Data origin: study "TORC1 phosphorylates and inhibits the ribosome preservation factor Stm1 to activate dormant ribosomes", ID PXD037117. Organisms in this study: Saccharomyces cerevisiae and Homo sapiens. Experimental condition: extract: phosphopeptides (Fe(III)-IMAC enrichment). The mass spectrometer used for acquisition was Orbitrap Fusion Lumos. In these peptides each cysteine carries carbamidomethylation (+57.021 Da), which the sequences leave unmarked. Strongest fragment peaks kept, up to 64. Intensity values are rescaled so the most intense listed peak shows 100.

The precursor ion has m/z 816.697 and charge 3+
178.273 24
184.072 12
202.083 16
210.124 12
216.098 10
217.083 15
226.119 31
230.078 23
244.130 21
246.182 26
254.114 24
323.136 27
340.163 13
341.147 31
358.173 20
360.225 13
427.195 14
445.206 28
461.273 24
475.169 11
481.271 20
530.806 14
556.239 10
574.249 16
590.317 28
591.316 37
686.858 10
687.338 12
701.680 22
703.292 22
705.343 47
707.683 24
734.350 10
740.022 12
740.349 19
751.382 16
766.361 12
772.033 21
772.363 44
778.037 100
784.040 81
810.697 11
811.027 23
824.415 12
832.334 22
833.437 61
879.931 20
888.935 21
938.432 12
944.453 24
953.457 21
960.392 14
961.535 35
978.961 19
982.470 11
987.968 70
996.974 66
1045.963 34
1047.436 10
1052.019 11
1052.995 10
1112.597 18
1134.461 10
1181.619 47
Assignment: NDKSEEEQSSS[Phospho]SVKKDETNVK (possible) / NDKSEEEQSSSS[Phospho]VKKDETNVK (possible) / NDKSEEEQSS[Phospho]SSVKKDETNVK (unlikely)
Neutral mass: 2447.069 Da
Interpreted peaks (top candidate): 246.182 -> y2, 360.225 -> y3, 461.273 -> y4, 590.317 -> y5, 705.343 -> y6, 833.437 -> y7, 961.535 -> y8, 481.271 -> y8²⁺, 530.806 -> y9²⁺, 1045.963 -> y18²⁺, 740.349 -> y19³⁺, 230.078 -> b2, 358.173 -> b3, 445.206 -> b4, 574.249 -> b5, 703.292 -> b6, 832.334 -> b7, 960.392 -> b8, 1134.461 -> b10, 687.338 -> y6-H2O, 824.415 -> y15-H3PO4²⁺, 888.935 -> y16-H3PO4²⁺, 953.457 -> y17-H3PO4²⁺, 996.974 -> y18-H3PO4²⁺, 340.163 -> b3-H2O, 341.147 -> b3-NH3, 427.195 -> b4-H2O, 556.239 -> b5-H2O, 202.083 -> a2, 784.040 -> parent-H3PO4³⁺, 810.697 -> parent-H2O³⁺, 811.027 -> parent-NH3³⁺, 216.098 -> int QS, 217.083 -> int SE, 244.130 -> int DK, 475.169 -> int SEEE